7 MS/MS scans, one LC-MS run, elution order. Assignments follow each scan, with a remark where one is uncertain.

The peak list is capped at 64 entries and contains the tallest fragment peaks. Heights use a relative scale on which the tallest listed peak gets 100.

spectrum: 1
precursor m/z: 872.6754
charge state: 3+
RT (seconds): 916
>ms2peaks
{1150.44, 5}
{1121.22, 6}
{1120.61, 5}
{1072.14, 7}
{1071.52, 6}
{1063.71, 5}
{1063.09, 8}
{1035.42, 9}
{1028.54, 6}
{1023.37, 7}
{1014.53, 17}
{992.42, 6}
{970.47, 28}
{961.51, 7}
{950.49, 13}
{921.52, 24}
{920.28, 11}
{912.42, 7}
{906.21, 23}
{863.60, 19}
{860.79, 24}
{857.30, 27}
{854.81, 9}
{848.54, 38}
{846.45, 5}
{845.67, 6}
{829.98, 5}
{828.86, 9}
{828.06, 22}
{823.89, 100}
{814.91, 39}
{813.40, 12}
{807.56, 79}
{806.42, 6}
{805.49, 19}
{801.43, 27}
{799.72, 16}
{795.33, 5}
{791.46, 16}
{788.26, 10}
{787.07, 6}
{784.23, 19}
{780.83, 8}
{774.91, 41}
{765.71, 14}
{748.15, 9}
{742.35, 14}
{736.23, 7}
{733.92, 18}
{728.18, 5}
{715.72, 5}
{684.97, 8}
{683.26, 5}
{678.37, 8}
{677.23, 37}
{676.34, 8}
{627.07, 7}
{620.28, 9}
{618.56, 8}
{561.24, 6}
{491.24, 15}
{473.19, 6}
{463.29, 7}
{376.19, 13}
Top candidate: [TMT6plex]-S[Phospho]AHEEEEDDDDDDQGEDK[TMT6plex] [99%]
Taxon: Homo sapiens | Stretches of unproven order: S1-E6
Assigned peaks:
848.54: b12 2+
677.23: y4
970.47: b14 2+
857.30: b13-H3PO4 2+
921.52: b14-H3PO4 2+
906.21: b13 2+
805.49: y5
733.92: b10 2+
1014.53: b16-H3PO4 2+
799.72: b12-H3PO4 2+
791.46: b11 2+
491.24: y2
742.35: b11-H3PO4 2+
376.19: y1
920.28: y6
788.26: y5-NH3
620.28: y3
1035.42: y7
748.15: y11 2+
678.37: y4 isotope
684.97: b10-H3PO4 2+
676.34: b9 2+
1023.37: b7-H3PO4
627.07: b9-H3PO4 2+
1072.14: b17-H3PO4 2+
992.42: b6
473.19: y2-H2O
806.42: y5 isotope
561.24: b7 2+
1150.44: y8

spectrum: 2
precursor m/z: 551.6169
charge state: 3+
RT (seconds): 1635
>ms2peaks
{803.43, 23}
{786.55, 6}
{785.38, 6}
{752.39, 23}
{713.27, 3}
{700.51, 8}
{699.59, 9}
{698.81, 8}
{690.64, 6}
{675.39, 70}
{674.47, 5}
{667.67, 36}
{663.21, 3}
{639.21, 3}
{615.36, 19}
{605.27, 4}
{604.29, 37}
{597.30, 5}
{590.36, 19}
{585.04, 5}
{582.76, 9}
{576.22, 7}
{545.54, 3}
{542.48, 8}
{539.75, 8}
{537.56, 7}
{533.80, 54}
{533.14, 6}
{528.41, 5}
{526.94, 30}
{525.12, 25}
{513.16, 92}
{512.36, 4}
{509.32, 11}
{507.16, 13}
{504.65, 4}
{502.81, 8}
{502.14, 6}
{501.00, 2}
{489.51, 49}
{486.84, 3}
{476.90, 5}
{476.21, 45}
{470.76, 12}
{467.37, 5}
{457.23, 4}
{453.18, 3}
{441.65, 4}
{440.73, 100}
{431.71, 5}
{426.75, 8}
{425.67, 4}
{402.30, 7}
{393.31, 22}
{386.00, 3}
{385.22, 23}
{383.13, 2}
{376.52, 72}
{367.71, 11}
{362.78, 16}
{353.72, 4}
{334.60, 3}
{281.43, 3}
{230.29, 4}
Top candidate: [TMT6plex]-S[Phospho]ASASHQADIK[TMT6plex] [50%]; else [TMT6plex]-SAS[Phospho]ASHQADIK[TMT6plex] [40%]; else [TMT6plex]-SASAS[Phospho]HQADIK[TMT6plex] [5%]
Same sequence; the site is what is uncertain.
Taxon: Homo sapiens
Assigned peaks, taking the likeliest candidate:
440.73: b7-H3PO4 2+
376.52: y1 or b6-H3PO4 2+
675.39: y4
533.80: b9-H3PO4 2+
489.51: y2 or b7 2+
476.21: b8-H3PO4 2+
604.29: y3
525.12: b8 2+
752.39: b6-H3PO4
803.43: y5
393.31: y5-H2O 2+
615.36: b5-H3PO4
590.36: b10-H3PO4 2+
470.76: y6 2+
582.76: b9 2+
402.30: y5 2+
528.41: b4-H3PO4
425.67: b6 2+
605.27: y3 isotope
457.23: b3-H3PO4
713.27: b5

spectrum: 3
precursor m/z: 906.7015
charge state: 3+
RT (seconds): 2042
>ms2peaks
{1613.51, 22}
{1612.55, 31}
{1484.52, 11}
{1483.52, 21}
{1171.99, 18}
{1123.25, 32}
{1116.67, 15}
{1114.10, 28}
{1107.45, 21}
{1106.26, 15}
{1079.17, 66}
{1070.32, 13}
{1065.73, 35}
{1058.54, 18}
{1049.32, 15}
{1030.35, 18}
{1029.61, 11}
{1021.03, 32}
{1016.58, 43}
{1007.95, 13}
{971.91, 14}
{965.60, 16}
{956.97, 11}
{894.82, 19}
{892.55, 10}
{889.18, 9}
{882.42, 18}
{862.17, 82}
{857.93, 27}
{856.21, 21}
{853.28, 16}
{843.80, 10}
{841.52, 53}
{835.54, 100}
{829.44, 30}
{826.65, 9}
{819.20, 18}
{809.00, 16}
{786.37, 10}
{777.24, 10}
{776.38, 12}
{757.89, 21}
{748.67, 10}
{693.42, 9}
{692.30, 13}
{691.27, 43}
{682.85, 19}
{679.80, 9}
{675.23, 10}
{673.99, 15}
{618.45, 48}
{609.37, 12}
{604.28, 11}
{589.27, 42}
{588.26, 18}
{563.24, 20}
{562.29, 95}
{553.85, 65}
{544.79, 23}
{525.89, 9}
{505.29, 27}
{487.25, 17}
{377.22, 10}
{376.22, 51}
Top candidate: [TMT6plex]-TGVTSTS[Phospho]DS[Phospho]EEEGDDQEGEK[TMT6plex] [65%]; else [TMT6plex]-TGVTST[Phospho]SDS[Phospho]EEEGDDQEGEK[TMT6plex] [10%]; else [TMT6plex]-TGVTS[Phospho]TSDS[Phospho]EEEGDDQEGEK[TMT6plex] [10%]; else [TMT6plex]-TGVTST[Phospho]S[Phospho]DSEEEGDDQEGEK[TMT6plex] [5%]
Same sequence; the site is what is uncertain.
Taxon: Homo sapiens
Assigned peaks, taking the likeliest candidate:
835.54: b13 2+
562.29: y3
1079.17: b17 2+
553.85: y8 2+
376.22: y1
618.45: y9 2+
691.27: y4
1065.73: y16 2+
1123.25: b19-H3PO4 2+
1612.55: b12
505.29: y2
1613.51: b12 isotope
1483.52: b11
757.89: b12-H3PO4 2+
1107.45: b18 2+ or y17-H2O 2+
563.24: y3 isotope
682.85: y10 2+
1171.99: b19 2+
1030.35: b17-H3PO4 2+ or a8
588.26: b4
1058.54: b18-H3PO4 2+ or b8
487.25: b3
965.60: b16-H3PO4 2+
1049.32: y7
971.91: y14 2+
692.30: y4 isotope
776.38: b6
1484.52: b11 isotope
786.37: b13-H3PO4 2+
377.22: y1 isotope
843.80: b14-H3PO4 2+

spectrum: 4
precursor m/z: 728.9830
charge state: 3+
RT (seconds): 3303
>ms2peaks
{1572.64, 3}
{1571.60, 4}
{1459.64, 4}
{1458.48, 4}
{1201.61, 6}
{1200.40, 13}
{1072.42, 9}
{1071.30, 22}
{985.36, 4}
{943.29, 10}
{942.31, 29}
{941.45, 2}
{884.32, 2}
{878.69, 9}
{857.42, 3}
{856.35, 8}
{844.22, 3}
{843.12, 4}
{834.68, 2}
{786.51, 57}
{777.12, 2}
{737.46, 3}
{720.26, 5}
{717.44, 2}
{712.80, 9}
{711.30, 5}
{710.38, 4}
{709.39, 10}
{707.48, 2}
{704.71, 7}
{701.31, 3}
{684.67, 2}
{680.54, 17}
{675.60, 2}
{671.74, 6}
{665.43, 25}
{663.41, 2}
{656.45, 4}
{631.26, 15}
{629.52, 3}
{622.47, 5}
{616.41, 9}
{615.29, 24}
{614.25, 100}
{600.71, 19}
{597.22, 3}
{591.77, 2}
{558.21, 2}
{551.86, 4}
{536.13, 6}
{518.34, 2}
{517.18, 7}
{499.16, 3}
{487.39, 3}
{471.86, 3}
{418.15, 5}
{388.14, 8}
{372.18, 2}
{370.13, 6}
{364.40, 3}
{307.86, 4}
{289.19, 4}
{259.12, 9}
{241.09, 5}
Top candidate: [TMT6plex]-DS[Phospho]DTDVEEEELPVENR [80%]; else [TMT6plex]-DSDT[Phospho]DVEEEELPVENR [15%]
Same sequence; the site is what is uncertain.
Taxon: Homo sapiens
Assigned peaks, taking the likeliest candidate:
614.25: y5
786.51: b11 2+
942.31: b6
665.43: b9 2+
615.29: y5 isotope
1071.30: b7
600.71: b8 2+
680.54: b10-H3PO4 2+
1200.40: b8
709.39: y6-H2O
943.29: b6 isotope
1072.42: b7 isotope
259.12: y4 2+
856.35: y7
517.18: y4
671.74: y11 2+
622.47: y10 2+
418.15: y3
720.26: y12-H2O 2+
551.86: b8-H3PO4 2+
1458.48: b10
843.12: b5
1571.60: b11
289.19: y2
1459.64: b10 isotope
985.36: y8
857.42: y7 isotope
1572.64: b11 isotope
597.22: y5-NH3
499.16: y4-H2O
737.46: b11-H3PO4 2+
884.32: b13 2+
558.21: y9 2+
591.77: b8-H2O 2+
518.34: y4 isotope

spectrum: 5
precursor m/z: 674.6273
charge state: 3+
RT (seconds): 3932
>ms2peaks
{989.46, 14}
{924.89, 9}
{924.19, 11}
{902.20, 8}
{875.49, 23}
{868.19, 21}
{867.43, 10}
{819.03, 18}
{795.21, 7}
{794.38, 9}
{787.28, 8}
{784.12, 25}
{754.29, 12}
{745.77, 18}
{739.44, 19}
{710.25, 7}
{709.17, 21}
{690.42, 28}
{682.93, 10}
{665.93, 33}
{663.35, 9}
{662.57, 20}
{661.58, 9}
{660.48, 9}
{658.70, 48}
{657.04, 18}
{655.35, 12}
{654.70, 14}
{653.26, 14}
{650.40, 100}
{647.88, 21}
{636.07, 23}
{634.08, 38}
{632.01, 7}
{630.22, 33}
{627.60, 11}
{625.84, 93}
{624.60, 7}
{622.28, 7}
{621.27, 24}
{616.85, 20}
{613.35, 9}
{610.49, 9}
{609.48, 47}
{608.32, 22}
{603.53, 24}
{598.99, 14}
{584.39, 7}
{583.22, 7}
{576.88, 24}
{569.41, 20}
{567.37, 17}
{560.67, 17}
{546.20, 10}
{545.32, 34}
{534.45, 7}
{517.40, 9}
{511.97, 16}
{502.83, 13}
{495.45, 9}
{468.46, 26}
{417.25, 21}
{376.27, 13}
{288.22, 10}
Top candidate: [TMT6plex]-S[Phospho]VSGS[Phospho]PESDELQELR [65%]; else [TMT6plex]-SVS[Phospho]GS[Phospho]PESDELQELR [25%]; else [TMT6plex]-S[Phospho]VS[Phospho]GSPESDELQELR [10%]
Same sequence; the site is what is uncertain.
Taxon: Homo sapiens
Assigned peaks, taking the likeliest candidate:
658.70: y5
609.48: b9-H2O 2+
634.08: b10-H3PO4 2+
545.32: y4
690.42: b11-H3PO4 2+
468.46: b7-H3PO4 2+
875.49: b14-H3PO4 2+
608.32: y10 2+
868.19: b13 2+
417.25: y3
569.41: b9-H3PO4 2+
739.44: b11 2+
819.03: b13-H3PO4 2+
560.67: b8 2+
511.97: b8-H3PO4 2+
989.46: y8
754.29: b12-H3PO4 2+
546.20: y4 isotope
682.93: b10 2+ or y11-H2O 2+
288.22: y2
495.45: y8 2+
517.40: b7 2+
787.28: y6
583.22: b3

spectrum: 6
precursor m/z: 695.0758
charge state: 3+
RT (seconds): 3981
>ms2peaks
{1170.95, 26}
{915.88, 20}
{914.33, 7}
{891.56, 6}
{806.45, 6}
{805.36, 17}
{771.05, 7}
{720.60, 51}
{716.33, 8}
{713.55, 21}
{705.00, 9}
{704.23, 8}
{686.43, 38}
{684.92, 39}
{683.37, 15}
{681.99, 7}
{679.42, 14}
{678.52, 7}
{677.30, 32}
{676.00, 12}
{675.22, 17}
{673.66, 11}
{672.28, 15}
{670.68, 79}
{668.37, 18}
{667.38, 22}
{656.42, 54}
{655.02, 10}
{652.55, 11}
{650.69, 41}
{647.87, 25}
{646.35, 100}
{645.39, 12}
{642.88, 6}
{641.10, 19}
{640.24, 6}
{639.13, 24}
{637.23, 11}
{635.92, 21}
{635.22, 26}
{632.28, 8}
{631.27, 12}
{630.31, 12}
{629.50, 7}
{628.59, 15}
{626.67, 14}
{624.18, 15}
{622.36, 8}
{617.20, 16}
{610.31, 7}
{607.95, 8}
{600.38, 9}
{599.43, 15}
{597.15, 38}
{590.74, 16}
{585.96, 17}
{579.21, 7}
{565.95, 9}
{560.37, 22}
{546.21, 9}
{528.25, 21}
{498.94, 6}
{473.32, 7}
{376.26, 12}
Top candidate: [TMT6plex]-K[TMT6plex]PALQSSVVATS[Phospho]K[TMT6plex] [90%]; else [TMT6plex]-K[TMT6plex]PALQSSVVAT[Phospho]SK[TMT6plex] [5%]
Same sequence; the site is what is uncertain.
Taxon: Homo sapiens | Stretches of unproven order: K1-Q5
Assigned peaks, taking the likeliest candidate:
656.42: a2
720.60: b10 2+
684.92: b9 2+
667.38: b2-NH3
585.96: b7 2+
376.26: y1
546.21: y3-H3PO4
716.33: y5-H3PO4
771.05: b11 2+
498.94: b5 2+

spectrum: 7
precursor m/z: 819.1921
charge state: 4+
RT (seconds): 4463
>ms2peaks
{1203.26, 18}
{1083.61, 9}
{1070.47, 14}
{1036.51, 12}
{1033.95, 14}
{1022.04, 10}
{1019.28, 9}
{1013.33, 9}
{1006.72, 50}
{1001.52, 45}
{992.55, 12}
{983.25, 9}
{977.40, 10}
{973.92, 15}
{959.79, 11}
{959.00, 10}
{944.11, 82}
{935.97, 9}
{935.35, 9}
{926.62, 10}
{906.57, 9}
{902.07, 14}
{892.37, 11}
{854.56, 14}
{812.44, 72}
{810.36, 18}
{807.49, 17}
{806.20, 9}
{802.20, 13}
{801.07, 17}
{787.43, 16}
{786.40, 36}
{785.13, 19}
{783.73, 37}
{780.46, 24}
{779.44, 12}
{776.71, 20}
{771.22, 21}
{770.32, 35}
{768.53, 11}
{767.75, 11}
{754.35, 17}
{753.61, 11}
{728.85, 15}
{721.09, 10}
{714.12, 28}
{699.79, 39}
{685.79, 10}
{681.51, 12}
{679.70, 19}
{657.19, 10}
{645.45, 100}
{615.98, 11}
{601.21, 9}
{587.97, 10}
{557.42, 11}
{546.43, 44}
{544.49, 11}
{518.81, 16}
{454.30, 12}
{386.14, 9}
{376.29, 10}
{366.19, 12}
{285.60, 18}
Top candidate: [TMT6plex]-AATAARPPAPPPAPQPPS[Phospho]PTPSPPRPTLAR [90%]; else [TMT6plex]-AATAARPPAPPPAPQPPSPT[Phospho]PSPPRPTLAR [10%]
Same sequence; the site is what is uncertain.
Taxon: Homo sapiens | Stretches of unproven order: A1-A4, A5-A9, P12-A13, P14-Q15, P16-S18, P19-T20, P21-S22, P24-R25, P26-R30
Assigned peaks, taking the likeliest candidate:
645.45: y12 2+
944.11: b18-H3PO4 2+
812.44: b15 2+
1001.52: b29-H3PO4 3+
546.43: y10 2+
699.79: b13 2+
770.32: y23-H3PO4 3+ or y22 3+
810.36: y7
754.35: b6-NH3
973.92: y18 2+ or y19-H3PO4 2+
454.30: y8 2+
1036.51: b9
615.98: b11 2+
557.42: y5
544.49: b4

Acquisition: Sample origin: Homo sapiens. Sample details: strain: HEK293T; material: cells; extract: phosphopeptide enrichment (Fe-NTA); fraction: 1. Peptides were generated by digestion with trypsin. Precursors were fragmented using CID; instrument: Orbitrap Fusion Lumos. Fragment masses are of low resolution, good to about 0.5 m/z.